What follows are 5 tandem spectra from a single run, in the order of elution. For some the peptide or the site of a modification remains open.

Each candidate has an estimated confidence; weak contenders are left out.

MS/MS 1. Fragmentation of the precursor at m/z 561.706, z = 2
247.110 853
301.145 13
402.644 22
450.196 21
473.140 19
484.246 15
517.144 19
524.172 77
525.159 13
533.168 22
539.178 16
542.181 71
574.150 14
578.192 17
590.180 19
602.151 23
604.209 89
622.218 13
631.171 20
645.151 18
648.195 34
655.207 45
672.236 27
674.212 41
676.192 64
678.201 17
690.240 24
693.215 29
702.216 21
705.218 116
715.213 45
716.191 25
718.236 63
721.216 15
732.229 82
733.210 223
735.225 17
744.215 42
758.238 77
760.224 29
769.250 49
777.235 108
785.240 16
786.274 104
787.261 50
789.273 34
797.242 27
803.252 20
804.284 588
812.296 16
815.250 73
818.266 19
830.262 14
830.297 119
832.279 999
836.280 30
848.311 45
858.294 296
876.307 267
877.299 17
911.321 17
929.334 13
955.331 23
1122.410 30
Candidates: unassigned

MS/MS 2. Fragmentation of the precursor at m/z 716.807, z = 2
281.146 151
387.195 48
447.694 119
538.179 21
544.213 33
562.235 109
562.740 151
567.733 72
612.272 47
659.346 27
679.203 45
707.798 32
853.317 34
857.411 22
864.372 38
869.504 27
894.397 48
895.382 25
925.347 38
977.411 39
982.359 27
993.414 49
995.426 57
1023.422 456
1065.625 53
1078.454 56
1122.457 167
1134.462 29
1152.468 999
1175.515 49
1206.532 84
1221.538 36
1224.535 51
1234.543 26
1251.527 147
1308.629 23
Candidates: no confident match

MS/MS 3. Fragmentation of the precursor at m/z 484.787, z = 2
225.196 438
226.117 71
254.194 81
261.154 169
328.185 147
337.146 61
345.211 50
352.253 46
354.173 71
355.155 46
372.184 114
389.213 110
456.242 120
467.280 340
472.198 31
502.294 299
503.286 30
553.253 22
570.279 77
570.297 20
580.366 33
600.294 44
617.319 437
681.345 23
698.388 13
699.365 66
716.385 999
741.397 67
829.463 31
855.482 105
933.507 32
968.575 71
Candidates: no reliable match

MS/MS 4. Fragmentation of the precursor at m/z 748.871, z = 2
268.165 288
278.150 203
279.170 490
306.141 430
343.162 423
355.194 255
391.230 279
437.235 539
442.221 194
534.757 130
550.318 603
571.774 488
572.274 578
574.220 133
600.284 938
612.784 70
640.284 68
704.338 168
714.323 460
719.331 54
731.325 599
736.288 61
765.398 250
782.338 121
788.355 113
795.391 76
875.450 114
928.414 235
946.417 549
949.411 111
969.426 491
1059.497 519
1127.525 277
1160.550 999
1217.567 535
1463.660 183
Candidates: unknown

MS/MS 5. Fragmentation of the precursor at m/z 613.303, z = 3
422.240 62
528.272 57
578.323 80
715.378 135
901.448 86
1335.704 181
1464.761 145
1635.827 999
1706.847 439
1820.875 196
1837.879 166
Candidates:
* MAGNELAIHWHGVFQK - 0.90
Fragment matches:
422.240 62 y3
528.272 57 ?
578.323 80 y5
715.378 135 y6
901.448 86 y7
1335.704 181 y11
1464.761 145 y12
1635.827 999 y14
1706.847 439 y15
1820.875 196 ?
1837.879 166 ?

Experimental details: The sample analysed here came from Neocapritermes taracua. Sample details: material: purified blue laccase BP76 protein; extract: LysC and trypsin digest. Cleavage enzyme: trypsin. Measured on timsTOF SCP.